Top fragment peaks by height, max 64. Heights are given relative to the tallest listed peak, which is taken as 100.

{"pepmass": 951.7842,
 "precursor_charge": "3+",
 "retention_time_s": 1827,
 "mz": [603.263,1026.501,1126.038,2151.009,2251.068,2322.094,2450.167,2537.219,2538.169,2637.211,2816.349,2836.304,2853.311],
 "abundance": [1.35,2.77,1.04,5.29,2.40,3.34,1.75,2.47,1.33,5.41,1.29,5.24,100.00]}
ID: SQTSQAVTGGHTQIQAGSHTETVEQDR
Probability: 60%
Precursor neutral mass: 2852.331 Da
Fragment assignments: 603.263: b6; 1126.038: y21(2+); 2251.068: y21; 2322.094: y22; 2450.167: y23; 2537.219: y24

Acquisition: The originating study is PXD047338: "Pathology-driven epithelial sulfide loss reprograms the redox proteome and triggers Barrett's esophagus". In terms of species, the sample is from Homo sapiens. Proteolytic enzyme: trypsin. What were the spectra measured on? timsTOF Pro 2.